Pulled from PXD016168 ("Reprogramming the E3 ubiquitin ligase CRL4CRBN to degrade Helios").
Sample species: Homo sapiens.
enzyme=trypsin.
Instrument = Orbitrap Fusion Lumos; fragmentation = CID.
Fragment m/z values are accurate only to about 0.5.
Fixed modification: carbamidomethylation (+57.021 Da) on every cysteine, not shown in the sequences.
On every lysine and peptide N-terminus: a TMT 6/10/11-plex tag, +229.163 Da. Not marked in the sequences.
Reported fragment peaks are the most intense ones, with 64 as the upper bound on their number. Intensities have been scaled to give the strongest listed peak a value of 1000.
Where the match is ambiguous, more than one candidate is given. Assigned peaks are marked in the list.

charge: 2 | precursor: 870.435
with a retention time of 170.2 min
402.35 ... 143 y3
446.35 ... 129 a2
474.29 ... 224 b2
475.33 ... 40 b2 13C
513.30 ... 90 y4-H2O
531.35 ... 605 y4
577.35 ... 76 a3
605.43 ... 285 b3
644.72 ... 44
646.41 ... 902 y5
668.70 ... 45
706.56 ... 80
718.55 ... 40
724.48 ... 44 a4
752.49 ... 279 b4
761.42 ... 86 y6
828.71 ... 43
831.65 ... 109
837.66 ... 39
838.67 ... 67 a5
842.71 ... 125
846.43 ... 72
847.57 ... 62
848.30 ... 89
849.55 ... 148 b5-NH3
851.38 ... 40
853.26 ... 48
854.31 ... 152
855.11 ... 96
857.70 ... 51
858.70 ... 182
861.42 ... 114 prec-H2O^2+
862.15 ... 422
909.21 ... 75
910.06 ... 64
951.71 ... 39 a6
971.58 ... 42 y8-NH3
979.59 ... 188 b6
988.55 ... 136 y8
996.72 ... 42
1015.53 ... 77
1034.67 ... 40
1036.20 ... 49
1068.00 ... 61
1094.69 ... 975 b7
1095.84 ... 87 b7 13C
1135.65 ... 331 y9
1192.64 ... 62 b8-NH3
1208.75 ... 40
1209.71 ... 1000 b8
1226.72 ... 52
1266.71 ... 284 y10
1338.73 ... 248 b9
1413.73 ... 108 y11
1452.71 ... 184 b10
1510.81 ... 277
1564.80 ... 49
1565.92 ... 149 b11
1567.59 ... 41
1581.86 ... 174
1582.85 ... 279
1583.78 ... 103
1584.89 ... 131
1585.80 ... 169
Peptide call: PFMFNLDDENIR (99%)
Modified residues: only the fixed ones
Chemical formula: C75[13C]4H119N18[15N]O23S
Share of listed intensity explained: 67%
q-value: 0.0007
Protein: Pleckstrin homology domain-containing family A member 2 (PLEKHA2, Q9HB19)
Taxon: Homo sapiens
Neutral mass: 1738.855 Da
Order not shown by the fragments: N5-L6